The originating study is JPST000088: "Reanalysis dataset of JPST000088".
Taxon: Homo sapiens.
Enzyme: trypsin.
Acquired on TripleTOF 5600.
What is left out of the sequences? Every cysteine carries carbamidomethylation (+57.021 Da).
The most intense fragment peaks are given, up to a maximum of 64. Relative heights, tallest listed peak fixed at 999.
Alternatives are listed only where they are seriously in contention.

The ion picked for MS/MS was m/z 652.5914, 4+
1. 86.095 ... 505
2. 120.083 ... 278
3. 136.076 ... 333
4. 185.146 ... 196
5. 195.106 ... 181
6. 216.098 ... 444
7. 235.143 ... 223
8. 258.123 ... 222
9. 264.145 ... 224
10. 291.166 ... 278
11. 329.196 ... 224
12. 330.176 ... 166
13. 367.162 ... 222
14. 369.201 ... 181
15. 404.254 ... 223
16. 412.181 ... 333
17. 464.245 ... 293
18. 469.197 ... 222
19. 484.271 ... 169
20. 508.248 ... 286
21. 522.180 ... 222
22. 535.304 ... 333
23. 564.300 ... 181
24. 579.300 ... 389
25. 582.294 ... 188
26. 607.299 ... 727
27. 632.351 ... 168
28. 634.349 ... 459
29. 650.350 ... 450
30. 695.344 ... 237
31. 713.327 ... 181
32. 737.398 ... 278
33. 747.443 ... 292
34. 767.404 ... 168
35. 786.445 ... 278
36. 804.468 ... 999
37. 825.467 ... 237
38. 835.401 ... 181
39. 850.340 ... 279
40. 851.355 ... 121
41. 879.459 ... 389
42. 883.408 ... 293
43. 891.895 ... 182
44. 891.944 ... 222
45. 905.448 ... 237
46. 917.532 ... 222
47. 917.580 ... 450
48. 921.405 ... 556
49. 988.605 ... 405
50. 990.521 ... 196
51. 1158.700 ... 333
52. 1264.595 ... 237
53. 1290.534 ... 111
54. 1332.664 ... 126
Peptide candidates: {"TNLYQDDAVTGEAAGLALGLVMLGSK": "90%"}
Chemical formula: C113H187N29O39S
Error: +4.0 ppm
Explained intensity: 35%
Bond coverage: 10 of 25
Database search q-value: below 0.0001
Observed mass: 2606.336 Da
Ion assignments:
immonium L/I	86.10
immonium Y	136.08
b2	216.10
y3	291.17
y4	404.25
y6	634.35
y7	747.44
y8-H2O	786.45
y8	804.47
y9	917.53
b8	921.41
y10	988.61
y12	1158.70
b12-NH3	1290.53